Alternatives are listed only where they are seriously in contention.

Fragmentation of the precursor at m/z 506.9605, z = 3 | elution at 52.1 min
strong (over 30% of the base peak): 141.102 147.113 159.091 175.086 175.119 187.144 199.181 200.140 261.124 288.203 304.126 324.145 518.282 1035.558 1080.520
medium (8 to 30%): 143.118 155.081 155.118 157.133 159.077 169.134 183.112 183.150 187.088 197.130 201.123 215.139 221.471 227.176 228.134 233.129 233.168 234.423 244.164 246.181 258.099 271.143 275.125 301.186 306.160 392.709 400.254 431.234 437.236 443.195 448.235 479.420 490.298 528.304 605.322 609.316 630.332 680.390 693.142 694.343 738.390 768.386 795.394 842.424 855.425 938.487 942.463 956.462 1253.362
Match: LISGLPSLNHSVGPK
Assignment confidence: 99%
Modifications: none; Mass error: +2.0 ppm; Explained intensity: 18%; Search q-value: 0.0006; Observed mass: 1517.860 Da; Order not shown by the fragments: S3-L5, P6-L8, N9-S11
Assignments: {"a2": 199.181, "y10": 1035.558, "y1": 147.113, "y10++": 518.282, "y7": 738.390, "y3": 301.186, "b2": 227.176, "y2": 244.164, "y4": 400.254}

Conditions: Species of origin: Bos taurus. The sample: material: anterior pituitary; treatment: high plane of nutrition; time: 21 weeks of age. For digestion, trypsin was used. The measurements used Q Exactive HF as the mass spectrometer and HCD for fragmentation.